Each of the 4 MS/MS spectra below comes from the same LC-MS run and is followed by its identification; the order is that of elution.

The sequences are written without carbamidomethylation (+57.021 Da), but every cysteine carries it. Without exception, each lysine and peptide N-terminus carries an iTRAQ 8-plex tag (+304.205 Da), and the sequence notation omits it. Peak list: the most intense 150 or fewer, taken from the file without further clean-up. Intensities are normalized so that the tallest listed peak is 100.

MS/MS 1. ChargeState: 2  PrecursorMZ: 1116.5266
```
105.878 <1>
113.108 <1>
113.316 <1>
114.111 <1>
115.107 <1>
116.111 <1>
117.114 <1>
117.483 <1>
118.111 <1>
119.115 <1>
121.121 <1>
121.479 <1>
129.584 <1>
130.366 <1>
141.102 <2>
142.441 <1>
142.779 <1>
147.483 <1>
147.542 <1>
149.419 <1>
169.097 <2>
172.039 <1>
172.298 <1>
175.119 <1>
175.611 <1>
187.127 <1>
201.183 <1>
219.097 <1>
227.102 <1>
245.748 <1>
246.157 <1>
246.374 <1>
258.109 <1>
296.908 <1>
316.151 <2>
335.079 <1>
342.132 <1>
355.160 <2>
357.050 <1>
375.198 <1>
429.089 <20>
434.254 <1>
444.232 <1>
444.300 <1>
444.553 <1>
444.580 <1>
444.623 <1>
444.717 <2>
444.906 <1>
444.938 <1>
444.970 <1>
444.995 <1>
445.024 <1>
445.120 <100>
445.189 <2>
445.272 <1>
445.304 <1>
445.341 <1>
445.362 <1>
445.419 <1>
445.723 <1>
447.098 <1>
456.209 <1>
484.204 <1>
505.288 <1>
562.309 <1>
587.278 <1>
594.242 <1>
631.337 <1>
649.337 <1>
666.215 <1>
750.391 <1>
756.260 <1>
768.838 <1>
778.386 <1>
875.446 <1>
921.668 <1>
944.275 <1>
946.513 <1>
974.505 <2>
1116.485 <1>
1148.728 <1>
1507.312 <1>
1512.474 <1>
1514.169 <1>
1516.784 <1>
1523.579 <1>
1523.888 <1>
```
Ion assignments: 316.15 y3+; 974.51 b7+; 434.25 b1+; 778.39 b5+; 219.10 y2+; 875.45 b6+; 117.11 reporter ion; 505.29 b2+; 113.11 reporter ion; 649.34 b4+; 119.12 reporter ion; 946.51 a7+; 118.11 reporter ion; 121.12 reporter ion; 116.11 reporter ion; 562.31 b3+; 115.11 reporter ion; 750.39 a5+; 631.34 b4-H2O+; 114.11 reporter ion
Proposed peptides:
#1 EAGSEPVPEQESTEAAPAE: 90%
Explained intensity: 10%
From protein: Pre-mRNA 3'-end-processing factor FIP1 (Fip1l1, Q5U317)

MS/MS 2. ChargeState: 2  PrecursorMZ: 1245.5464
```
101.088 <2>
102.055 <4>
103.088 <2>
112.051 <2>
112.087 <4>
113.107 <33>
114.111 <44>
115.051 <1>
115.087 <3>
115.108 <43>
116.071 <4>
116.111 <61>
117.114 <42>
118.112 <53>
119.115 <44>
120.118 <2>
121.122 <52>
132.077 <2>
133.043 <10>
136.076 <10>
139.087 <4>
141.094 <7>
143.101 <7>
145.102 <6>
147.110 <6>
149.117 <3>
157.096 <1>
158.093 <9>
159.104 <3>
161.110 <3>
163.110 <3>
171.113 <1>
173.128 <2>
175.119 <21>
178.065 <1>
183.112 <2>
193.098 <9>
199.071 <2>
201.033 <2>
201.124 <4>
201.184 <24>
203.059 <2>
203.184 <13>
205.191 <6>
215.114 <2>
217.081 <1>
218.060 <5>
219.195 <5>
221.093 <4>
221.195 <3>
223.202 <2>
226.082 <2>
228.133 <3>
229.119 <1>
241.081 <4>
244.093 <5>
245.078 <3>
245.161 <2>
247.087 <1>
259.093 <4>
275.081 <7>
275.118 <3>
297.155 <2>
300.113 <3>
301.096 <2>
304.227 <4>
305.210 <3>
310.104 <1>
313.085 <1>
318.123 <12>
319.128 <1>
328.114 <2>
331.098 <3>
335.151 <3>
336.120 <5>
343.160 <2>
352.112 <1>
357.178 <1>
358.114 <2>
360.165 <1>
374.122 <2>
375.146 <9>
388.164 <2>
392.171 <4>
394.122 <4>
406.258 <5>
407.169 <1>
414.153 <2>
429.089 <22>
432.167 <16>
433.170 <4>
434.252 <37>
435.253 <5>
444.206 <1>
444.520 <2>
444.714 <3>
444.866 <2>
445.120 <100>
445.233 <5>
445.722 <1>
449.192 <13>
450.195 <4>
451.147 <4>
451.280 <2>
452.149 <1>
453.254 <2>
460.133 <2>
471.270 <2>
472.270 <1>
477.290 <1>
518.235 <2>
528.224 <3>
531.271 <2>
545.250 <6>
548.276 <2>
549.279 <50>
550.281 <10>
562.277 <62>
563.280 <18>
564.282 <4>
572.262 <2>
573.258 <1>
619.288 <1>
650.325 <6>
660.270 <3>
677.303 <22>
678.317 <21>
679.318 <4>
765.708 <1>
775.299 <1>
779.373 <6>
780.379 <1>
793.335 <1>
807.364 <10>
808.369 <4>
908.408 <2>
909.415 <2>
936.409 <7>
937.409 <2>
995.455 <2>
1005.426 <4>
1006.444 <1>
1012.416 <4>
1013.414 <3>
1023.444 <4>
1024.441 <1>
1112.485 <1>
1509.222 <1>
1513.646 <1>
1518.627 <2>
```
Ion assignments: 562.28 y5+; 116.11 reporter ion; 118.11 reporter ion; 121.12 reporter ion; 549.28 b2+; 114.11 reporter ion; 119.12 reporter ion; 115.11 reporter ion; 117.11 reporter ion; 434.25 b1+; 113.11 reporter ion; 677.30 y6+; 175.12 y1+; 563.28 y5+ M+1; 432.17 y4-NH3+; 449.19 y4+; 318.12 y2-NH3+; 807.36 b4+; 550.28 b2+ M+1; 133.04 immonium C(cam); 136.08 immonium Y; 158.09 y1-NH3+; 193.10 GY-CO internal; 375.15 y3-NH3+; 275.08 GGC internal; 936.41 b5+; 779.37 a4+; 545.25 y5-NH3+; 650.33 a3+; 435.25 b1+ M+1; 336.12 GYD internal; 406.26 a1+; 244.09 NE internal; 218.06 GC internal; 1012.42 y9+; 201.12 SL internal; 451.15 GYDD internal; 392.17 y3+; 1023.44 b6+; 112.09 immonium R-NH3; 241.08 EE-H2O internal; 1005.43 b6-H2O+; 221.09 GY internal; 102.06 immonium E; 433.17 y4-NH3+ M+1; 394.12 YDD internal; 259.09 EE internal; 564.28 y5+ M+2; 808.37 b4+ M+1; 450.20 y4+ M+1; 335.15 y2+; 245.08 DE internal; 305.21 cleaved tag; 660.27 y6-NH3+; 228.13 LN internal; 1013.41 y9+ M+1; 226.08 NE-H2O internal; 908.41 a5+; 937.41 b5+ M+1; 374.12 DEE internal; 531.27 b2-H2O+; 199.07 ES-H2O internal; 120.12 reporter ion; 343.16 NEV internal; 995.46 a6+; 173.13 SL-CO internal; 388.16 IGGC internal; 909.42 a5+ M+1; 183.11 SL-H2O internal; 157.10 VG internal; 217.08 ES internal; 357.18 LNE internal; 780.38 a4+ M+1; 171.11 IG internal; 1024.44 b6+ M+1; 115.05 GG internal; 229.12 EV internal; 319.13 y2-NH3+ M+1; 1006.44 b6-H2O+ M+1; 452.15 GYDD internal M+1; 775.30 y7-NH3+; 444.21 ESLN internal
Proposed peptides:
#1 EDEEESLNEVGYDDIGGCR: 99%
Explained intensity: 72%
From protein: Transitional endoplasmic reticulum ATPase (Vcp, P46462)

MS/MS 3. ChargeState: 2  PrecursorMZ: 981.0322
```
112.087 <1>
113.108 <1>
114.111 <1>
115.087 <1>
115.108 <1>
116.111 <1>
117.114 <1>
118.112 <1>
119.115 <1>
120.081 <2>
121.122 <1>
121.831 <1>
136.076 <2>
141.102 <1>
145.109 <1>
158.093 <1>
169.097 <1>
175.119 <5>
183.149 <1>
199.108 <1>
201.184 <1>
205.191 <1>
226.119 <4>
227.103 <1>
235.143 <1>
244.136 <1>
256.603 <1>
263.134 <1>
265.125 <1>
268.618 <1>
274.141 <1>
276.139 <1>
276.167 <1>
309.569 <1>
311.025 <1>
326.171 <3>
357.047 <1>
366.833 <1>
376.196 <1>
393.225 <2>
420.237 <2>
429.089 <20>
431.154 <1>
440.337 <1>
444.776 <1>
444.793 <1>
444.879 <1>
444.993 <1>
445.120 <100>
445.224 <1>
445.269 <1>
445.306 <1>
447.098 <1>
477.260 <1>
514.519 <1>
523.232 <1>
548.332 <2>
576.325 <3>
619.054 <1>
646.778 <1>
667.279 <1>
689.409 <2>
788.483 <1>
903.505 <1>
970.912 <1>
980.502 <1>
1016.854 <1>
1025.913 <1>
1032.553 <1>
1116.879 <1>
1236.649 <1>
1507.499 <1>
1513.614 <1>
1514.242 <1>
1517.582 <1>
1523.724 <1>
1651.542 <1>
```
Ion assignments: 576.33 b3+; 420.24 b1+; 689.41 b4+; 548.33 a3+; 477.26 b2+; 903.51 b6+; 114.11 reporter ion; 116.11 reporter ion; 121.12 reporter ion; 117.11 reporter ion; 274.14 y3+; 119.12 reporter ion; 115.11 reporter ion; 118.11 reporter ion; 1032.55 b7+; 788.48 b5+; 113.11 reporter ion; 1236.65 b9+
Proposed peptides:
#1 DGVLVDEFGLPQIPAS: 90%
Explained intensity: 12%
From protein: Charged multivesicular body protein 5 (Chmp5, Q4QQV8)

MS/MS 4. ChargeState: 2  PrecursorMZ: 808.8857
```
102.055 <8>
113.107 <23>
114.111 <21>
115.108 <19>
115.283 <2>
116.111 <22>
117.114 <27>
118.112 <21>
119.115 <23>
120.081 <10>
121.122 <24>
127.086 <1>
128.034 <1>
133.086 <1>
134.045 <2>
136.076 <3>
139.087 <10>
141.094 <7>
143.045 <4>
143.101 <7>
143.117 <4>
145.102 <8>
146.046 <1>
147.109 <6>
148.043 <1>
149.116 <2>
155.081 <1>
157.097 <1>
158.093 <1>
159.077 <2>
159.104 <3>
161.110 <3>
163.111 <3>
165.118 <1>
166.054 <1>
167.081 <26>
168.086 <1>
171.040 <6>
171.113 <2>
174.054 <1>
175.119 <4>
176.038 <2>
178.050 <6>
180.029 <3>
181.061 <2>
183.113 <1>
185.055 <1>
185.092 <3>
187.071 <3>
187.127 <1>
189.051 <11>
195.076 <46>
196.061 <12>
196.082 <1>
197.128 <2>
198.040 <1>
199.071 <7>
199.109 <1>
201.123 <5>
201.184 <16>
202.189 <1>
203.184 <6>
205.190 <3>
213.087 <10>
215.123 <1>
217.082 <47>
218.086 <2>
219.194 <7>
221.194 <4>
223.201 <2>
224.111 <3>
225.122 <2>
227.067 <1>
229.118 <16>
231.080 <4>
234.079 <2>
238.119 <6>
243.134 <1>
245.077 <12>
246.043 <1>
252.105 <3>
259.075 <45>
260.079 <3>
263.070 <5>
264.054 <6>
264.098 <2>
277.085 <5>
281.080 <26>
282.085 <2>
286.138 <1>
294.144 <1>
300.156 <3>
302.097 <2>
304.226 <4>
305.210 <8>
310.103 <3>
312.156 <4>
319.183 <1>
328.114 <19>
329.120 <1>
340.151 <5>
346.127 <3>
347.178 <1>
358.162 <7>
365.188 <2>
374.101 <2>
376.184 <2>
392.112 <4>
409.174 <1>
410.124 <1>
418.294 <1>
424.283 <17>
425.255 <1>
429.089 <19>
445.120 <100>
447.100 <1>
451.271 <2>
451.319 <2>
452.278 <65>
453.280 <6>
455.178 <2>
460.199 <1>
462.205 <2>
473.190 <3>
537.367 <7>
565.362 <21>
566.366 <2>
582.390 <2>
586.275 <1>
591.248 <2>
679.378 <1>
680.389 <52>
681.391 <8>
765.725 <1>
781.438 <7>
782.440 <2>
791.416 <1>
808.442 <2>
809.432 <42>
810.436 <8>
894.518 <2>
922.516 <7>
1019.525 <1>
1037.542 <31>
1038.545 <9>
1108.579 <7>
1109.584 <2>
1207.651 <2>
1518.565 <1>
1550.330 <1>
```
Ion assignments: 452.28 b1+; 680.39 b3+; 217.08 y2-CH4SO+; 1037.54 b6+; 117.11 reporter ion; 281.08 y2+; 121.12 reporter ion; 119.12 reporter ion; 113.11 reporter ion; 116.11 reporter ion; 118.11 reporter ion; 114.11 reporter ion; 565.36 b2+; 115.11 reporter ion; 424.28 a1+; 1038.55 b6+ M+1; 102.06 immonium E; 681.39 b3+ M+1; 305.21 cleaved tag; 1108.58 b7+; 358.16 LDE internal; 537.37 a2+; 922.52 b5+; 453.28 b1+ M+1; 340.15 LDE-H2O internal; 263.07 y2-H2O+; 392.11 y3-H2O+; 300.16 LDA internal; 346.13 y3-CH4SO+; 473.19 DELD internal; 566.37 b2+ M+1; 894.52 a5+; 134.05 y1+; 1109.58 b7+ M+1; 1207.65 b8+; 218.09 y2-CH4SO+ M+1; 282.09 y2+ M+1; 286.14 DAV internal; 1019.53 b6-H2O+; 791.42 b4-H2O+; 410.12 y3+
Proposed peptides:
#1 FLDELDAVEM[+15.9949]D: 99%
Explained intensity: 46%

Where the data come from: Taxon: Rattus rattus. Sample conditions: material: INS-1E insulinoma cells; strain: INS-1E. Protease used: trypsin. Note that the data were acquired on LTQ Orbitrap Velos with HCD fragmentation.